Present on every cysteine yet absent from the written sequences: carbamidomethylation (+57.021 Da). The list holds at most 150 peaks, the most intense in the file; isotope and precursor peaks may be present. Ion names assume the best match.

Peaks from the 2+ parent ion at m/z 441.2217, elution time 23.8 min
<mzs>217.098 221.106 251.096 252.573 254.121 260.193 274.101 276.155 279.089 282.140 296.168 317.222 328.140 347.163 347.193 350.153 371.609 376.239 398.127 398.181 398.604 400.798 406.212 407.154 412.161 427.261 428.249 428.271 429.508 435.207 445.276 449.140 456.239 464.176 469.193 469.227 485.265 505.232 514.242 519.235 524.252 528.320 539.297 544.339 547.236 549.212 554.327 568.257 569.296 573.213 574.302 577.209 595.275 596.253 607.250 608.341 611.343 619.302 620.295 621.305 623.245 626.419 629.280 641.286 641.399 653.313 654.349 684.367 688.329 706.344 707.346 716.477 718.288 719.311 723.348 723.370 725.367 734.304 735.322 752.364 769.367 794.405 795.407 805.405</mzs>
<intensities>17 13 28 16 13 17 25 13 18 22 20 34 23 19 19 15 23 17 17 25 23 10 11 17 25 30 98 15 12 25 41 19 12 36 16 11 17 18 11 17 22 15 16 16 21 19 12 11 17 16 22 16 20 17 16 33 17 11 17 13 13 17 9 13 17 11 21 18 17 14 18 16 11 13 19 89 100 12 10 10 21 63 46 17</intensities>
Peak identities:
- y4-NH3, 428.249
- y6, 723.370
- y7, 794.405
- y7 13C, 795.407
- y4, 445.276
- DYQG internal, 464.176
- y3, 317.222
- y5, 608.341
- b3, 274.101
- y2, 260.193
- DYQ internal, 407.154
- y6-NH3, 706.344
- b7, 735.322
Possible sequences: {"SADYQGLK": 0.99}
Mods: none; Formula: C38H60N10O14; Intensity explained: 29%; Protein match: aminomethyltransferase (gcvT, A0A0H3CD57); Neutral mass: 880.429 Da; Termini: one end was not made by the enzyme; Residues the ladder does not order: none

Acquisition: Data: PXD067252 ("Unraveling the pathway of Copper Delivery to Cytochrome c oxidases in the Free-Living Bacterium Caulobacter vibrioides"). Sample organism: Caulobacter vibrioides NA1000. Sample details: strain: NA1000; material: whole cells. Proteolysis was carried out with trypsin. Spectrometer: timsTOF Pro.